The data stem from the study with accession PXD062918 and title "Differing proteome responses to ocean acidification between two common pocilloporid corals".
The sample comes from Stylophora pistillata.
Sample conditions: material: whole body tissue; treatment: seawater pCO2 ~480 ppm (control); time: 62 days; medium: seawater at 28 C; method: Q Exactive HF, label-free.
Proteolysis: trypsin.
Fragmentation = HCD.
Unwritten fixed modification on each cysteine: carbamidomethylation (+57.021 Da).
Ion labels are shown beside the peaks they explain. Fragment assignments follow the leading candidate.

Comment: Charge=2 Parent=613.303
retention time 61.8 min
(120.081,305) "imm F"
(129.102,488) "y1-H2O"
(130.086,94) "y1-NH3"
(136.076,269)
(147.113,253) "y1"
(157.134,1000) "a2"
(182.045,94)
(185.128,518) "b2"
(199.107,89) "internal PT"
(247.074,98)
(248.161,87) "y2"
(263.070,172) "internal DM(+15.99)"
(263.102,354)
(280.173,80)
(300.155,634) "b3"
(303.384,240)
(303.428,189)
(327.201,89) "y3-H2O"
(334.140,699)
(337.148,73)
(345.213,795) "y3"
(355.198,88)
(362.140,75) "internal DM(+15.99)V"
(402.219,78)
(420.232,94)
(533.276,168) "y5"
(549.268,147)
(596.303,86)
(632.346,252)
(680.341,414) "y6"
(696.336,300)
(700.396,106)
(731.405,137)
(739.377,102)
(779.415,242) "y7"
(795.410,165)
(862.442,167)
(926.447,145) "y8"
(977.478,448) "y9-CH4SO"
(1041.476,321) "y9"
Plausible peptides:
1. ALDM(+15.99)VFGMPTK (0.65)
2. ALDMVFGM(+15.99)PTK (0.30)
Organism: Stylophora pistillata
Observed mass: 1224.591 Da